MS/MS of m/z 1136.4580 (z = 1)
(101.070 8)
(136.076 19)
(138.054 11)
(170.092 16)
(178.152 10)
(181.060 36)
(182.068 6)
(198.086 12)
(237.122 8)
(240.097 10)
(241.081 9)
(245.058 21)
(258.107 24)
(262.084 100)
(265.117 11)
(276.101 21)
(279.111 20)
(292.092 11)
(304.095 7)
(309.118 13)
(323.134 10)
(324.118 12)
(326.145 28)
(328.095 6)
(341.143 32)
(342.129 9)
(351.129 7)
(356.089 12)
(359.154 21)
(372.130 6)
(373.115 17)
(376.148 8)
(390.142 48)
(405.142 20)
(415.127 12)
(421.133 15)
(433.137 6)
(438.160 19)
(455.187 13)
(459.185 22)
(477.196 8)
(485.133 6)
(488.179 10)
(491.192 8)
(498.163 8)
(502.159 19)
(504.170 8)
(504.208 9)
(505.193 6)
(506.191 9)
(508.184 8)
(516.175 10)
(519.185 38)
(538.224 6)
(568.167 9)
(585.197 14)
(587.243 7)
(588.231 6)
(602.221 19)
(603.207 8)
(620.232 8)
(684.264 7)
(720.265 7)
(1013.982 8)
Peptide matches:
- NM(+15.99)QETYTAY (confidence 0.98)
Elemental formula: C48H69N11O19S; Precursor error: +1.3 ppm; Matched intensity: 44%; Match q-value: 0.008; Protein match: Sorting nexin-4 (SNX4, O95219); Precursor neutral mass: 1135.451 Da; Order taken from the database: N1-M2, Y6-Y9
Peak identities: 101.070 imm Q, 136.076 imm Y, 198.086 b2-CH4SO, 262.084 b2, 326.145 b3-CH4SO, 341.143 QET-H2O internal, 359.154 QET internal, 390.142 b3, 405.142 M(+15.99)QE internal, 455.187 b4-CH4SO, 491.192 a4, 502.159 b4-NH3, 506.191 M(+15.99)QET internal, 519.185 b4, 602.221 b5-H2O, 603.207 b5-NH3, 620.232 b5

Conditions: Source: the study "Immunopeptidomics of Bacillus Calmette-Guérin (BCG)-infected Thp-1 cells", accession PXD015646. Conditions of this sample: organism: Homo sapiens infected with Mycobacterium bovis BCG; strain: THP-1; material: macrophage-like cells (PMA-differentiated); treatment: infection with BCG-GFP; extract: HLA class I-bound peptides (W6/32 immunoprecipitation); fraction: pooled even HPLC fractions. Digestion enzyme: none used. The spectra were recorded on Orbitrap Fusion Lumos.